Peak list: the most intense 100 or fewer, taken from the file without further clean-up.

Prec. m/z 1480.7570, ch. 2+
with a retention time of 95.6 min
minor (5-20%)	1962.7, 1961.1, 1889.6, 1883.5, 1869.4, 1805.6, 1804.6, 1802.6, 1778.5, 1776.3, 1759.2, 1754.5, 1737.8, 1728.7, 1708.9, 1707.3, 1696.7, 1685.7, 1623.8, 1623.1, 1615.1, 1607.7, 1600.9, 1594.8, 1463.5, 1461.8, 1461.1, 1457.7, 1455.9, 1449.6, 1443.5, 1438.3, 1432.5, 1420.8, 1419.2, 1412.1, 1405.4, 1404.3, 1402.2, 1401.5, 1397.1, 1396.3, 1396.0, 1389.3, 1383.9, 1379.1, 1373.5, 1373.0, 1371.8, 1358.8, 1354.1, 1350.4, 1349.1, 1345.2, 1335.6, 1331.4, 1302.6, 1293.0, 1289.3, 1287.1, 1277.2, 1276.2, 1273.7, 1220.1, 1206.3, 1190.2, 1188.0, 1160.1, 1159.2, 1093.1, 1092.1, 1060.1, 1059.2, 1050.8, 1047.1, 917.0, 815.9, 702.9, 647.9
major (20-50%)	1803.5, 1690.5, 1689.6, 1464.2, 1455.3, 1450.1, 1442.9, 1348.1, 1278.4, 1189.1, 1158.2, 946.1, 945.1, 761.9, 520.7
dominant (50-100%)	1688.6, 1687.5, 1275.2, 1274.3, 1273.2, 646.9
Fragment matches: y7 = 646.9 | y8 +N(deam) = 761.9 | y14 = 1404.3 | y17 +GLL = 1687.5 | y18 +D = 1802.6 | b5 = 702.9 | b7 +LE = 945.1 | b9 +GG = 1059.2 | b10 +V = 1158.2 | b11 +D = 1273.2 | b13 +GL = 1443.5 | b15 +LE = 1685.7 | y19-18 = 1883.5 | y7 13C = 647.9 | b9 13C = 1060.1 | b10 13C = 1159.2 | y14 13C = 1405.4 | y17 13C = 1688.6 | y18 13C = 1803.5
Candidate peptides:
1. (tmt)-LSAAMLEGGVDGLLEGLETLN(deam)GTEGGAR | 35%
Neutral mass: 2959.499 Da

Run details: Sampled organism(s): Homo sapiens. Recorded for this sample: material: lens capsule; fraction: 23% acetonitrile elution step. Proteins were subjected to digestion with trypsin. Note that the data were acquired on Orbitrap Fusion with CID fragmentation. Fragment m/z values are accurate only to about 0.5.